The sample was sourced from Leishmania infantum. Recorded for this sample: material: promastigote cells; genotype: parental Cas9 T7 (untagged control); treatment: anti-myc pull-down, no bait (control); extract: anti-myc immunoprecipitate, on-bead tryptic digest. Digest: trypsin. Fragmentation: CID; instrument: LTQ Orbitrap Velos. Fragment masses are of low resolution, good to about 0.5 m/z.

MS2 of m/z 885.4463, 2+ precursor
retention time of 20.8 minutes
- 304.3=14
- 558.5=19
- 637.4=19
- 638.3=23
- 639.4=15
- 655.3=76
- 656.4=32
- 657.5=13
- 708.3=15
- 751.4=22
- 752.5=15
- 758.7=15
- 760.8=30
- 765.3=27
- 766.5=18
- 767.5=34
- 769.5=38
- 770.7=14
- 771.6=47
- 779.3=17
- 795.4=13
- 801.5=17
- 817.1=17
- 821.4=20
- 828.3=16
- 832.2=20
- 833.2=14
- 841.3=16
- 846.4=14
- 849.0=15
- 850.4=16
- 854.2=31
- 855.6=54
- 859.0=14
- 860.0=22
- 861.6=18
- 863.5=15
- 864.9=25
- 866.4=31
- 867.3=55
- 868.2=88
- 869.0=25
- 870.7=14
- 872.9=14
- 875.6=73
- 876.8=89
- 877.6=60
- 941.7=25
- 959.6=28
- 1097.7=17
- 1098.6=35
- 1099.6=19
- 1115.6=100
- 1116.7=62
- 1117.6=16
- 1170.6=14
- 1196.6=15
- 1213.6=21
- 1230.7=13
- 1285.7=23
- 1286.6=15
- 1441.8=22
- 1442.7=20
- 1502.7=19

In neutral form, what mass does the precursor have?
1768.878 Da, calculated as (m/z − 1.00728) × 2.

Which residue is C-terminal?
Arginine (R).

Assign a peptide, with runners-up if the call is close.
#1 HIAFADASPFGNGRPGR (99%)

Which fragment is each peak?
y11 (1115.6); y11++ (558.5); y12 (1230.7); y16++ (817.1); b6 (655.3); b13 (1285.7); b14 (1441.8); y12-NH3 (1213.6); y15-NH3 (1502.7); b3-H2O (304.3); b6-H2O (637.4); b7-H2O (708.3); b8-H2O (795.4); parent-H2O++ (876.8); y11 isotope (1116.7); b13 isotope (1286.6); b14 isotope (1442.7)

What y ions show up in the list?
y11, y12 and y16.